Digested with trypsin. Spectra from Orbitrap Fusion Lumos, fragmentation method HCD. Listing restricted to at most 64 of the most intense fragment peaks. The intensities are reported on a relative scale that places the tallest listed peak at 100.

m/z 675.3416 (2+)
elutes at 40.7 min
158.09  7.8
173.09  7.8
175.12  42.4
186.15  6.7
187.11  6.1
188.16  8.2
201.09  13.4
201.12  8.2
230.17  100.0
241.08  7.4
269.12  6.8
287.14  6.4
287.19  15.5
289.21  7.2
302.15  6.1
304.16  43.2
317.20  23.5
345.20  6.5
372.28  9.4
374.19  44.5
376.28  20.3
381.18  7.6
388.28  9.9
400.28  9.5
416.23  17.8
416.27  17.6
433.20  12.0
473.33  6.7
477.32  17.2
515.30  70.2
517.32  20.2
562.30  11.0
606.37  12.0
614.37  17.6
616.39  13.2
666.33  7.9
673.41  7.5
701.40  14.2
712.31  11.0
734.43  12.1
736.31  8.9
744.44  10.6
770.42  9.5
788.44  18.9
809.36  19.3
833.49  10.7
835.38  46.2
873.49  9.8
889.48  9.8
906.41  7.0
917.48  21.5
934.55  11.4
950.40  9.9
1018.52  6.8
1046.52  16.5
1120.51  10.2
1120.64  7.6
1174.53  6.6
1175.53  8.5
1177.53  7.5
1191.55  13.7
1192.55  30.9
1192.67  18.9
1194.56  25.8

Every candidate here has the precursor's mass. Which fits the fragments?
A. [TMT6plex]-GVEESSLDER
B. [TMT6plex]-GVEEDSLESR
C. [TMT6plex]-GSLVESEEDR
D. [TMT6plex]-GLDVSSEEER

D: [TMT6plex]-GLDVSSEEER. A count of matched b and y ions gives 6 for A, 4 for B, 2 for C and 14 for D.

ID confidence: firm
Identified fragments:
  175.12 y1 +R
  304.16 y2 +E
  433.20 y3 +E
  736.31 y6 +SSE
  835.38 y7 +V
  950.40 y8 +D
  287.19 b1 +[TMT6plex]-G
  400.28 b2 +L
  515.30 b3 +D
  614.37 b4 +V
  701.40 b5 +S
  788.44 b6 +S
  917.48 b7 +E
  1046.52 b8 +E
  158.09 y1-NH3
  287.14 y2-NH3
  770.42 b6-H2O
  372.28 a2
  673.41 a5
  889.48 a7
  1018.52 a8
  666.33 p-H2O++
  230.17 tag ion